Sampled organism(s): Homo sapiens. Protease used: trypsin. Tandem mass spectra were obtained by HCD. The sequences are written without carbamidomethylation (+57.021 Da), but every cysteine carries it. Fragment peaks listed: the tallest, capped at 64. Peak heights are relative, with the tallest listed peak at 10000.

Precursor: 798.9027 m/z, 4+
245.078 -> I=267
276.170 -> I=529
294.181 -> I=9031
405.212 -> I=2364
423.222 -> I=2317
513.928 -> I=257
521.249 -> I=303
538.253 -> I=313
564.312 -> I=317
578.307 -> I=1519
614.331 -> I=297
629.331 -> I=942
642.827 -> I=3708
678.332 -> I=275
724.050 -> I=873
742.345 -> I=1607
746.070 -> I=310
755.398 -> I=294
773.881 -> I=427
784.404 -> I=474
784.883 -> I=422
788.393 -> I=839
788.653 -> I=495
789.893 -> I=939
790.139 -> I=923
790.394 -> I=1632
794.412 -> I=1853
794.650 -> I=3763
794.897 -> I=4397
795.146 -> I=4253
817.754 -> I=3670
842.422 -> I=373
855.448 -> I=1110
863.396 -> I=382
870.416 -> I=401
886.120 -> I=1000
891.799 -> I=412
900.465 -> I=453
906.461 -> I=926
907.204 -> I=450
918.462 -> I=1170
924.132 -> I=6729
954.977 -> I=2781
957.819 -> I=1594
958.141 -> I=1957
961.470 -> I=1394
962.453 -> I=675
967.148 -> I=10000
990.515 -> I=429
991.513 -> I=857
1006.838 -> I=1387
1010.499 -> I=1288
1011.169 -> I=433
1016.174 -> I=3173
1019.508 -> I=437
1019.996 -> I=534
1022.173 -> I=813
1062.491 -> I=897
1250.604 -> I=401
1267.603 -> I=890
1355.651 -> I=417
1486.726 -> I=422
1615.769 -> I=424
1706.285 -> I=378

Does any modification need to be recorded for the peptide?
Negative.

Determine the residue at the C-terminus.
It is lysine (K).

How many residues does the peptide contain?
Number of residues: 27.

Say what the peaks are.
967.15 b25^3+, 294.18 y2, 924.13 b24^3+, 794.90 p-NH3^4+ iso1, 795.15 p-NH3^4+ iso2, 794.65 p-NH3^4+, 642.83 b10^2+, 817.75 b21^3+, 1016.17 b26^3+, 954.98 b16^2+, 405.21 y3-H2O, 423.22 y3, 794.41 p-H2O^4+, 790.39 b13-NH3^2+, 742.35 y6, 578.31 b9^2+, 1010.50 y18-H2O^2+, 855.45 b14^2+, 629.33 b5, 789.89 b13-H2O^2+, 906.46 y16^2+, 1267.60 b10-NH3, 1022.17 y26^3+, 276.17 y2-H2O, 1019.51 y18^2+, 990.52 b17^2+, 1355.65 y12, 842.42 y15^2+, 538.25 y4, 755.40 b12^2+, 678.33 y12^2+, 245.08 internal DE

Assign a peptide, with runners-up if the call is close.
QALCRLRQEEPQSLQAAVRTDGFDEFK
Probability: 99%
Alternative assignments: none found

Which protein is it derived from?
Protein PML (PML, P29590), residues 354 to 380.

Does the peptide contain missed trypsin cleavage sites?
3: after R5, R7 and R19.

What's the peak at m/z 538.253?
You are looking at y4 at m/z 538.253, which corresponds to the last 4 residues (DEFK), charge 1+.